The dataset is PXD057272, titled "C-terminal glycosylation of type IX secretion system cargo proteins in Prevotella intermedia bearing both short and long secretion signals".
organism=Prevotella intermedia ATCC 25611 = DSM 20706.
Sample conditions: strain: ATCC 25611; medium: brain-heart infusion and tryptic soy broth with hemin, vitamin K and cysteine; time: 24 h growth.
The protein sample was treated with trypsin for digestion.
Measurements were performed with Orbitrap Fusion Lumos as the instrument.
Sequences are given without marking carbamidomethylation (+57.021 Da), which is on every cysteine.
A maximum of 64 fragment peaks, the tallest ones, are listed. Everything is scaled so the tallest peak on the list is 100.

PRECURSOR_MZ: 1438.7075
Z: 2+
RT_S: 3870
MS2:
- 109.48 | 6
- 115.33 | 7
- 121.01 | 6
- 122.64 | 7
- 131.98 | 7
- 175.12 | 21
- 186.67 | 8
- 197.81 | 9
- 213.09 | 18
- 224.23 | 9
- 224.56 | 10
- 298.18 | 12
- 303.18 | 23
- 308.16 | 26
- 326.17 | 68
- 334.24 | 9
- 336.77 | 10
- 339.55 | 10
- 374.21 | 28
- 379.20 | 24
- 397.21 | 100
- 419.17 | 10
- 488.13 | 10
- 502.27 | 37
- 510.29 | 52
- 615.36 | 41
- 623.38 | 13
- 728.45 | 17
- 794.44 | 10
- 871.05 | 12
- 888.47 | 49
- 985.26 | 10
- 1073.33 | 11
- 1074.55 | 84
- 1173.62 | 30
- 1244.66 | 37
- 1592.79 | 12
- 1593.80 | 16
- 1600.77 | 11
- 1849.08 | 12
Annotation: {"y1": 175.12, "b2": 213.09, "a3": 298.18, "y2": 303.18, "b3-H2O": 308.16, "b3": 326.17, "y3": 374.21, "b4-H2O": 379.20, "b4": 397.21, "y4": 502.27, "b5": 510.29, "y5": 615.36, "b6": 623.38, "y6": 728.45, "b8": 794.44, "y7": 888.47, "y8": 1074.55, "y9": 1173.62, "y10": 1244.66, "y13": 1592.79, "y13 isotope": 1593.80}
Plausible peptides:
1. (+26)-EGLALLNGTQNM(ox)NSFAVWCLLQAQR, 0.90
Monoisotopic mass: 2875.4109 Da
Mass error: -3.6 ppm
Matched intensity: 81%
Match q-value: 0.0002
Stretches of unproven order: E1-G2, N7-G8, T9-M12, N13-F15